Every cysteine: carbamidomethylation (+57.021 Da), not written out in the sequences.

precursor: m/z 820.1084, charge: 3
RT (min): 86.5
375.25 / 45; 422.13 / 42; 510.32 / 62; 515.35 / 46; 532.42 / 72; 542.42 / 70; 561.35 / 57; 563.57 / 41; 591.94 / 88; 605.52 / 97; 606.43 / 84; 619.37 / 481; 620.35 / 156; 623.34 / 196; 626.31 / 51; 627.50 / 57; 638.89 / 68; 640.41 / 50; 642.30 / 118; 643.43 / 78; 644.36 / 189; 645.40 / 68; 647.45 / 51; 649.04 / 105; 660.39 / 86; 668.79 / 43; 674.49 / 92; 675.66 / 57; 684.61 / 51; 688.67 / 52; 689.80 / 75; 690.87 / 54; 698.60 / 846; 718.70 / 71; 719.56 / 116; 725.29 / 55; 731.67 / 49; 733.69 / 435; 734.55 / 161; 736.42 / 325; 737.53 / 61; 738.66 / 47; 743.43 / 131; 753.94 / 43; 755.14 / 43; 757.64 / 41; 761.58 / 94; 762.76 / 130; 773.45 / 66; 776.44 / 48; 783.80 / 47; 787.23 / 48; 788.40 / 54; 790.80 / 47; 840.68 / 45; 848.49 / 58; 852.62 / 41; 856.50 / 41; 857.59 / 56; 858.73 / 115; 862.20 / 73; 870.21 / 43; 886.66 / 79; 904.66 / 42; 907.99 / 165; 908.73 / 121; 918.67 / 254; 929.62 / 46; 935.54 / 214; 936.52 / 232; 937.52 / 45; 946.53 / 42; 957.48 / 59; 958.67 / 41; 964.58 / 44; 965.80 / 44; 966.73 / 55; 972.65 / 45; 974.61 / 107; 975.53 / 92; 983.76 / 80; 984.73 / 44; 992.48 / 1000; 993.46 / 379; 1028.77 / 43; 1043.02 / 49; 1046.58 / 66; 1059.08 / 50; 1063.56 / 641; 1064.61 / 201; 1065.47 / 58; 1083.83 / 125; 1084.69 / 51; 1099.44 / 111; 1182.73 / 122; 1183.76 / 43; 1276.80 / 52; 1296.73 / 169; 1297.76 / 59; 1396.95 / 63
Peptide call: GPNGLAILSLFVNVAGSS[Formyl]NPFLSR, 45%; GPNGLAILSLFVNVAGSSNPFLS[Formyl]R, 25%; GPNGLAILSLFVNVAGS[Formyl]SNPFLSR, 5%
Neutral mass: 2457.303 Da
Annotation for the leading candidate: y9 992.48, b14²⁺ 698.60, y10 1063.56, y5 619.37, b15²⁺ 733.69, y9 M+1 993.46, b8 736.42, y17²⁺ 918.67, b10 936.52, y8 935.54, y10 M+1 1064.61, b7 623.34, b13 1296.73, y5 M+1 620.35, b16²⁺ 762.76, b12 1182.73, b22²⁺ 1099.44, b13²⁺ 649.04, b12²⁺ 591.94, y12²⁺ 638.89, b6 510.32, b8 M+1 737.53, b13 M+1 1297.76, y7 848.49, y3 375.25, b10 M+1 937.52, b12 M+1 1183.76

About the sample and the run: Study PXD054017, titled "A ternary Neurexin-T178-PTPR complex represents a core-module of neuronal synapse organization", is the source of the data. Species listed for the study: Mus musculus and Rattus norvegicus. Sample conditions: material: brain membrane fraction; treatment: affinity purification with anti-NRX1-3; method: Orbitrap Elite, CID top10. For digestion, trypsin was used. Fragmented by CID. Fragment masses are of low resolution, good to about 0.5 m/z.